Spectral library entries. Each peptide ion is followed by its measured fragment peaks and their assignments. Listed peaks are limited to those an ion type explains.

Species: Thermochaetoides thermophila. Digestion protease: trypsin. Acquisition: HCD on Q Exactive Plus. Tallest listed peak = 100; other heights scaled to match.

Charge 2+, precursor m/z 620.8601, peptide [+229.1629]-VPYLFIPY
120.080 20 immonium F
136.075 2 immonium Y
182.081 2 y1
230.170 9 cleaved tag
261.122 4 y2-H2O
279.133 100 y2
301.242 10 a1
329.237 35 b1
374.206 7 y3-H2O
392.218 2 y3
426.290 2 b2
521.272 4 y4-H2O
561.357 3 a3
589.353 15 b3
674.442 7 a4
702.437 57 b4
821.510 14 a5
849.505 76 b5
934.596 6 a6
962.590 16 b6
ID confidence: confident, 99%

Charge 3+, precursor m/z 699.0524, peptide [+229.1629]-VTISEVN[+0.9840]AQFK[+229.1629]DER
175.118 18 y1
230.170 28 cleaved tag
301.242 9 a1
304.160 68 y2
329.237 16 b1
430.285 10 b2
543.369 9 b3
561.807 100 y7(2+)
619.318 17 y8(2+)
630.400 7 b4
668.856 8 y9(2+)
693.049 8 parent-H2O(3+)
759.444 26 b5
858.514 12 b6
883.959 15 y13(2+)
896.497 55 b12(2+)
973.538 55 b7
1237.624 7 y8
ID confidence: confident, 99%

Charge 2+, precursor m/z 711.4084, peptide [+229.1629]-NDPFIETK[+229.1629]
230.169 35 cleaved tag
316.216 4 a1
344.212 12 b1
376.274 14 y1
459.238 100 b2
477.322 21 y2
588.355 3 y3-H2O
606.366 19 y3
675.366 4 a4
702.395 11 parent-H2O(2+)
703.364 5 b4
719.448 11 y4
788.445 5 a5
816.443 8 b5
866.515 6 y5
945.479 10 b6
963.569 95 y6
1046.534 5 b7
ID confidence: fairly confident, 90%